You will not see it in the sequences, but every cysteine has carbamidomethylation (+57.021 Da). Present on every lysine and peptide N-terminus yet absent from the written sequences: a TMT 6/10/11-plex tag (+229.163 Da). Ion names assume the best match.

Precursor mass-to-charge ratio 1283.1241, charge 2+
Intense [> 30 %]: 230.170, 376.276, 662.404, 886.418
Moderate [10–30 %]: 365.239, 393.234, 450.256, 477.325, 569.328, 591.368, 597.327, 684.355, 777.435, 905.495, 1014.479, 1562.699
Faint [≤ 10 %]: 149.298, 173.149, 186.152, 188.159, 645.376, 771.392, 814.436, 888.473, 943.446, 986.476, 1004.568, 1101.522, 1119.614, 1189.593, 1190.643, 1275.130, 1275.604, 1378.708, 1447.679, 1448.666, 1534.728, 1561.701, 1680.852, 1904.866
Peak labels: 230.170 intact tag; 365.239 a1; 376.276 y1; 393.234 b1; 450.256 b2; 477.325 y2; 569.328 a3; 591.368 y3; 597.327 b3; 645.376 y4-NH3; 662.404 y4; 684.355 b4; 771.392 b5; 777.435 y5; 886.418 b6; 888.473 y6-NH3; 905.495 y6; 943.446 b7; 986.476 a8; 1004.568 y7; 1014.479 b8; 1101.522 b9; 1447.679 b13; 1561.701 b14
Putative peptide: YGFSSDGASSSTANVQDANTK
Reliability: 0.99
Mods: only the fixed ones
Elemental formula: C102[13C]8H171N27[15N]2O41
Monoisotopic mass: 2564.2396 Da
Error: -2.3 ppm
Bonds covered: 17 of 20
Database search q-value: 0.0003
Protein match: 17S U2 SnRNP complex component HTATSF1 (Htatsf1, Q8BGC0)
Location: 76-96
Organism: Mus musculus
Cleavage: one end was not made by the enzyme

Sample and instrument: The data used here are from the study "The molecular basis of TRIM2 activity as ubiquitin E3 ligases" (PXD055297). The study covers Homo sapiens and Mus musculus. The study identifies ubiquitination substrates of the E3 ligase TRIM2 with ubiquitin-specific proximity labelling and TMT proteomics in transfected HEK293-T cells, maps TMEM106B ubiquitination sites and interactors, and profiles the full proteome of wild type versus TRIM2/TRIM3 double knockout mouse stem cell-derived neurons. The sample: method: TMT isobaric labelling, high pH reversed-phase fractionation, nanoLC-MS/MS DDA; fraction: fraction 10. Proteolysis: trypsin. Acquired with HCD fragmentation.